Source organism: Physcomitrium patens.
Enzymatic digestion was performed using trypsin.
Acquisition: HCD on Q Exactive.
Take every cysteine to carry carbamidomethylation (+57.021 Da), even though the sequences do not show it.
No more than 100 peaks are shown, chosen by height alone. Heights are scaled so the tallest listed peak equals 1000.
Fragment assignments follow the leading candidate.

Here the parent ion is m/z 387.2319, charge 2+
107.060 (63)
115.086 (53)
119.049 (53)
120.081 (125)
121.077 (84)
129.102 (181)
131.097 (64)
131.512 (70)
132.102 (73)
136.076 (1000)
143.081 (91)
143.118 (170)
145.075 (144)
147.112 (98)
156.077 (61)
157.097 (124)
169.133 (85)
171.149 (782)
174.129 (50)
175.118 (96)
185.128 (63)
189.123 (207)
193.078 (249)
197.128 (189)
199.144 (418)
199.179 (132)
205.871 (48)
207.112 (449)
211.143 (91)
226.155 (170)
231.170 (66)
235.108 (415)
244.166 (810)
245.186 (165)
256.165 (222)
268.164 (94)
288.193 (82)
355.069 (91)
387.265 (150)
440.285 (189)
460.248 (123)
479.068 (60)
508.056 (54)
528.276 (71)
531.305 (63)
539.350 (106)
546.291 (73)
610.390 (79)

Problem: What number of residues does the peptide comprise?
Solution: The peptide has 7 residues.

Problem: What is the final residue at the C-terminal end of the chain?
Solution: K, that is, lysine.

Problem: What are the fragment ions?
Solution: 129.102: y1-H2O; 136.076: imm Y; 147.112: y1; 207.112: a2; 226.155: y2-H2O; 235.108: b2; 244.166: y2; 268.164: internal AVP; 440.285: y4; 539.350: y5; 610.390: y6

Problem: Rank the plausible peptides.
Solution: YAVPVPK
Match probability: 98%

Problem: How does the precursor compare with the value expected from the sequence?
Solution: Error in ppm: +1.2 (calculated m/z 387.2314).

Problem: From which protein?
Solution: Uncharacterized protein (LOC112284450, A0A2K1KC49), residues 362 to 368; number of other genes with the same peptide: 3.

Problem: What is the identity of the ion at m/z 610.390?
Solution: m/z 610.390 represents y6, namely the last 6 residues (AVPVPK), charge 1+.

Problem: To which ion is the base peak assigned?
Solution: The ion at m/z 136.076 is imm Y, corresponding to the immonium ion of tyrosine.